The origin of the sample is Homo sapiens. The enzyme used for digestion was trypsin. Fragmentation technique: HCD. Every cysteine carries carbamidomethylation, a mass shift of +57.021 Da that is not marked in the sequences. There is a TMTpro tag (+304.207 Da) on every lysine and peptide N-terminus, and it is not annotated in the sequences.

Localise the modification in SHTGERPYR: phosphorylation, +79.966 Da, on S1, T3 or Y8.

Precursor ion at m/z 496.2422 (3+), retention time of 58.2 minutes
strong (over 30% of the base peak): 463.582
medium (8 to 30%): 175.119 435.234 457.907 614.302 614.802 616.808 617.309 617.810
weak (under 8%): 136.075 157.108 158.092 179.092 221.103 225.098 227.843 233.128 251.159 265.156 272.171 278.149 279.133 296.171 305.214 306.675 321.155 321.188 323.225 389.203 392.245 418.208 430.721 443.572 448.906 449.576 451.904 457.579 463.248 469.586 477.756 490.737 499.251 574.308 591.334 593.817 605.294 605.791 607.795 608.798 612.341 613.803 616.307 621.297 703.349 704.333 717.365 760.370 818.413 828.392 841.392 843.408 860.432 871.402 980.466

Looking at b2^2+ at 265.156 and b1 at 392.245, the match is with T3, not with S1. ion(s): y6^2+ at 389.203, y3 at 435.234 and y4 at 591.334 | fits: T3 | does not fit: Y8. T3 is the site: SHT[Phospho]GERPYR.

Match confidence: very high
Explained peaks: 175.119 y1 +R; 435.234 y3 +PY; 591.334 y4 +R; 296.171 y4^2+; 389.203 y6^2+ +GE; 392.245 b1 +S; 265.156 b2^2+ +H; 157.108 y1-18; 158.092 y1-17; 321.155 y2-17; 418.208 y3-17; 574.308 y4-17; 703.349 y5-17; 760.370 y6-17; 860.432 y7-98; 430.721 y7-98^2+; 499.251 y8-98^2+; 612.341 b3-98; 306.675 b3-98^2+; 477.756 b6-98^2+; 463.582 p-98^3+; 136.075 imm(Y); 305.214 tag ion